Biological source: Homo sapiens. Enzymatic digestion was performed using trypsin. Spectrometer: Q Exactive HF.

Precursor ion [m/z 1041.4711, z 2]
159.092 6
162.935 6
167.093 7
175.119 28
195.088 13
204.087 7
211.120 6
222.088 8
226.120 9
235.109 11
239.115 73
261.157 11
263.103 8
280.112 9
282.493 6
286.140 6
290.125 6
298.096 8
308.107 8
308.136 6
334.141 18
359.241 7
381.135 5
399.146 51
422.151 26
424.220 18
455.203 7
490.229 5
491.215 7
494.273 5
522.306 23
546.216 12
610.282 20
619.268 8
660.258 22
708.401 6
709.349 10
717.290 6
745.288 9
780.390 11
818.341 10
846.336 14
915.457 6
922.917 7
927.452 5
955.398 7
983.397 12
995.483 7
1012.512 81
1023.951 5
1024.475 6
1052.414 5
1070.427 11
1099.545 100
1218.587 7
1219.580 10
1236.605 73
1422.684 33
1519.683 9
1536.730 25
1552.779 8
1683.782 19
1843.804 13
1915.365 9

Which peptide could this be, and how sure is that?
1) THC[Carbamidomethyl]FNWHSPTYEYALR: 0.99

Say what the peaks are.
175.119 y1, 359.241 y3, 522.306 y4, 915.457 y7, 1012.512 y8, 1099.545 y9, 1236.605 y10, 1422.684 y11, 1536.730 y12, 1683.782 y13, 239.115 b2, 399.146 b3, 546.216 b4, 660.258 b5, 846.336 b6, 983.397 b7, 1070.427 b8, 995.483 y8-NH3, 1218.587 y10-H2O, 1219.580 y10-NH3, 381.135 b3-H2O, 1052.414 b8-H2O, 211.120 a2, 818.341 a6, 955.398 a7, 235.109 YA internal, 280.112 C[Carbamidomethyl]F-CO internal, 286.140 SPT internal, 298.096 HC[Carbamidomethyl] internal, 308.107 C[Carbamidomethyl]F internal, 422.151 C[Carbamidomethyl]FN internal, 491.215 PTYE internal, 159.092 immonium W

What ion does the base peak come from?
The peak at m/z 1099.545 comes from y9, that is, the last 9 residues (SPTYEYALR), charge 1+.